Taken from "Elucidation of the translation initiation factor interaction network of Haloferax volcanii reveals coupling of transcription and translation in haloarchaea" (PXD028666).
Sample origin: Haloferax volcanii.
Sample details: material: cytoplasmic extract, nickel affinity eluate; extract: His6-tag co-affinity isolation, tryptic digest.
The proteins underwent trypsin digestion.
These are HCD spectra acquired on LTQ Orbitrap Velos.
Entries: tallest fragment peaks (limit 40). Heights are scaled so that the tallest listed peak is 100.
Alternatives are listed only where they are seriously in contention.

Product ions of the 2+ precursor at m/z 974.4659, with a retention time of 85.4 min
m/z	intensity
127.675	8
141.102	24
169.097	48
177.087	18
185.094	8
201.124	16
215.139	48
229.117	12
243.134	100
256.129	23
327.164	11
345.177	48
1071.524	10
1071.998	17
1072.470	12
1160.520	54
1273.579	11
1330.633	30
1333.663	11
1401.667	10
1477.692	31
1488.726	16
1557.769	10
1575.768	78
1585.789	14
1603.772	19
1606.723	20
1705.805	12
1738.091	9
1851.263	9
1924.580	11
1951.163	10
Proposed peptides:
1. IEVEFGLPRDEGSSSPASA - 0.90
Mods: none
Bonds covered: 7 of 18
Measured neutral mass: 1946.917 Da
Order not shown by the fragments: I1-E2, G6-L7, P8-S15, P16-A17, S18-A19
Marked peaks:
127.675	8	unassigned
141.102	24	PA-CO internal
169.097	48	PA internal
177.087	18	y2
185.094	8	SP internal
201.124	16	EV-CO internal
215.139	48	a2
229.117	12	EV internal
243.134	100	b2
256.129	23	SPA internal
327.164	11	y4-H2O
345.177	48	y4
1071.524	10	unassigned
1071.998	17	unassigned
1072.470	12	unassigned
1160.520	54	y12
1273.579	11	unassigned
1330.633	30	y14
1333.663	11	unassigned
1401.667	10	unassigned
1477.692	31	y15
1488.726	16	unassigned
1557.769	10	unassigned
1575.768	78	a15
1585.789	14	unassigned
1603.772	19	b15
1606.723	20	y16
1705.805	12	y17
1738.091	9	unassigned
1851.263	9	unassigned
1924.580	11	unassigned
1951.163	10	unassigned